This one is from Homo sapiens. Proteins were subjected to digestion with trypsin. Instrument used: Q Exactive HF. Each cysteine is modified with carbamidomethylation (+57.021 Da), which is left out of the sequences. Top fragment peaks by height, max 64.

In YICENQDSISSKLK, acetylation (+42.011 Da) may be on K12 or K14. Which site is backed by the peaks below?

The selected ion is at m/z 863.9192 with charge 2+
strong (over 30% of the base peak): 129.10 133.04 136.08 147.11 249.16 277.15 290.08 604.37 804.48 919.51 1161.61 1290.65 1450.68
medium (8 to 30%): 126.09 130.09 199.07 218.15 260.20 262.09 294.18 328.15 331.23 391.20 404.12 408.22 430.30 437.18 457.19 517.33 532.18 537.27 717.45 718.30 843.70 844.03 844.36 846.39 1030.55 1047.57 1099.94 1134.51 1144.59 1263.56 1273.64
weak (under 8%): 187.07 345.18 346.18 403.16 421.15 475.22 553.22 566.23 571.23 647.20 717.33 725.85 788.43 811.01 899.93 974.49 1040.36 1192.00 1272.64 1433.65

The ions y1 at 147.11 and y2 at 260.20 fit K12 and not K14. The site is K12, that is, YICENQDSISSK[Acetyl]LK.

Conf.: 90%
Fragment annotation: {"a2": 249.16, "y5": 604.37, "imm. Y": 136.08, "y8": 919.51, "y10": 1161.61, "y7": 804.48, "imm. C(cam)": 133.04, "y12": 1450.68, "y1": 147.11, "CE internal": 290.08, "y1-H2O": 129.10, "y11": 1290.65, "b2": 277.15, "b3": 437.18, "y1-NH3": 130.09, "y4": 517.33, "y9": 1047.57, "CEN internal": 404.12, "CE-CO internal": 262.09, "y2": 260.20, "y6": 717.45, "y3": 430.30, "y9-NH3": 1030.55, "y10-NH3": 1144.59, "y11-H2O M+1": 1273.64, "imm. K(ac)-NH3": 126.09, "CENQ internal": 532.18, "y12-NH3": 1433.65, "y12^2+": 725.85, "ICE internal": 403.16, "y12-NH3^2+": 717.33, "y11-H2O": 1272.64, "b4": 566.23, "SSK[Acetyl] internal": 345.18}